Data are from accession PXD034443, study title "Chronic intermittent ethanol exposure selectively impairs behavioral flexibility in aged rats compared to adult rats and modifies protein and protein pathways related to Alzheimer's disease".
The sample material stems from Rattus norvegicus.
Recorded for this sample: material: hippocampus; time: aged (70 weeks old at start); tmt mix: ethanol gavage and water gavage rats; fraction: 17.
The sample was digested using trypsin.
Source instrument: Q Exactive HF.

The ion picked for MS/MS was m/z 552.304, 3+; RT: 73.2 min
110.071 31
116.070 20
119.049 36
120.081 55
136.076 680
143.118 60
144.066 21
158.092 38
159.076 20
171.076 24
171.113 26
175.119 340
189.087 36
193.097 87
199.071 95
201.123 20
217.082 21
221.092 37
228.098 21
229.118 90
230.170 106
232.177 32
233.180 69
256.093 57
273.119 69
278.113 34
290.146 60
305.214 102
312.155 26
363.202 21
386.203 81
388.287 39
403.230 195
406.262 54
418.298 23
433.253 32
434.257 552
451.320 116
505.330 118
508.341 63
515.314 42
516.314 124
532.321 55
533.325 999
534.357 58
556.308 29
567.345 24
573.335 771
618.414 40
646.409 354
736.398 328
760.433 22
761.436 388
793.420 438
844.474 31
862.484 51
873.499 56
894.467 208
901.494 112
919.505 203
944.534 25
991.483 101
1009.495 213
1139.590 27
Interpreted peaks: y1 +R = 175.119 | y2 +D = 290.146 | y3 +L = 403.230 | y4 +I = 516.314 | y5 +G = 573.335 | y6 +Y = 736.398 | y7 +G = 793.420 | y8 +T = 894.467 | y9 +D = 1009.495 | b1 +[TMTpro]-E = 434.257 | b2 +V = 533.325 | b3 +I = 646.409 | b4 +D = 761.436 | b5 +T = 862.484 | b6 +G = 919.505 | b8 +YG = 1139.590 | y1-NH3 = 158.092 | y2-NH3 = 273.119 | y3-NH3 = 386.203 | y5-NH3 = 556.308 | y9-H2O = 991.483 | b2-H2O = 515.314 | b5-H2O = 844.474 | b6-H2O = 901.494 | a1 = 406.262 | a2 = 505.330 | a3 = 618.414 | int GI-CO = 143.118 | int TG = 159.076 | int GI = 171.113 | int DT-CO = 189.087 | int GY-CO = 193.097 | int DT-H2O = 199.071 | int ID-CO = 201.123 | int DT = 217.082 | int GY = 221.092 | int ID = 229.118 | int GYG = 278.113 | immonium Y = 136.076 | tag ion = 305.214
Interpretation: [TMTpro]-EVIDTGYGILDR
Probability correct: 99%
PTMs: a TMTpro tag on the N-terminus; Theoretical neutral mass: 1653.8898 Da; Residues whose order the peaks leave open: none